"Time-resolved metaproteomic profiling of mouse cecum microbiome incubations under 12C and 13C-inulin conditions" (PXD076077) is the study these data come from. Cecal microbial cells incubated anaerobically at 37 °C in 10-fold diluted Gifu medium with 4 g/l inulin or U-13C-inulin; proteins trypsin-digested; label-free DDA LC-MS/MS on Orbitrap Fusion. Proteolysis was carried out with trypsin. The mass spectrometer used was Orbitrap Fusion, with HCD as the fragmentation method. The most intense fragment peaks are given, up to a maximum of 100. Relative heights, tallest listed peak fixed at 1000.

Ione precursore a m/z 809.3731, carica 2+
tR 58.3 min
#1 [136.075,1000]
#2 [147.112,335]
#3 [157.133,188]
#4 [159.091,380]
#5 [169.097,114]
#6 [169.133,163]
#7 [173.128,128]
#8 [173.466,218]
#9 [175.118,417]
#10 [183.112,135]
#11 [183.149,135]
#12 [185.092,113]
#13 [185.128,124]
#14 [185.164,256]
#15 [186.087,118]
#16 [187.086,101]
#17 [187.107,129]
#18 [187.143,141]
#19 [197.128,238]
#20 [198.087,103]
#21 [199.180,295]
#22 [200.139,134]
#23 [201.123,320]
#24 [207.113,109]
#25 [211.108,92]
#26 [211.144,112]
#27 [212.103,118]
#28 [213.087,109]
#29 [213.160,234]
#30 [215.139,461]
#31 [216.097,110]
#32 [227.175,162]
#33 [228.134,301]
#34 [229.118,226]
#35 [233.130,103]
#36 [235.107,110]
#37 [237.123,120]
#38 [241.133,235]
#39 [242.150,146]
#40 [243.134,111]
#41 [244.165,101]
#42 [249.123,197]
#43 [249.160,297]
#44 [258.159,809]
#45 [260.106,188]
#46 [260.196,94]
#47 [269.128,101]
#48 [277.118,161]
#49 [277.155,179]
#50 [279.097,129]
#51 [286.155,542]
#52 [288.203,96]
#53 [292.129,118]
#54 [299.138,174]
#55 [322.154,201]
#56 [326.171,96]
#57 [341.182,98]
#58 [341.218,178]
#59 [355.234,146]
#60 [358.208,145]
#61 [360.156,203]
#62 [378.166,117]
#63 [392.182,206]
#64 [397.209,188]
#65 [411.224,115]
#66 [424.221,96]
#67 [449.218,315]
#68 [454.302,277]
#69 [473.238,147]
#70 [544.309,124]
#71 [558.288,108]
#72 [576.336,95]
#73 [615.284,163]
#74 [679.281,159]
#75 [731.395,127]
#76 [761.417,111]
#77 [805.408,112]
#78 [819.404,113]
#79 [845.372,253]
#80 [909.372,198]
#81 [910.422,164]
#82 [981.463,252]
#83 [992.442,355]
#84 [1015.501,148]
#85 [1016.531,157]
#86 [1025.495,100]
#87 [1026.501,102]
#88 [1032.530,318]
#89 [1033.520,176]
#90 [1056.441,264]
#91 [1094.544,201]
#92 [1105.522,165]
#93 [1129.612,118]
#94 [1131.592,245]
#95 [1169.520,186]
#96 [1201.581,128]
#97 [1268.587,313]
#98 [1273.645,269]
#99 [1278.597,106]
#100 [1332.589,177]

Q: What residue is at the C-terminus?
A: Arginine, R.

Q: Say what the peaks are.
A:
y1: 175.118
y2: 322.154
y6: 679.281
y8: 909.372
y9: 1056.441
y10: 1169.520
y11: 1332.589
b2: 286.155
b3: 449.218
y6-CH4SO: 615.284
y8-CH4SO: 845.372
y9-CH4SO: 992.442
y10-CH4SO: 1105.522
y11-CH4SO: 1268.587
a2: 258.159
int FTE-H2O: 360.156
int FTE: 378.166
int YLF: 424.221
immonium Y: 136.075
immonium W: 159.091

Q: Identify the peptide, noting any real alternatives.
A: WVYLFTEGNADM[+15.9949]R
Confidence in the match: firm, 99%

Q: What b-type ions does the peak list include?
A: b2 and b3.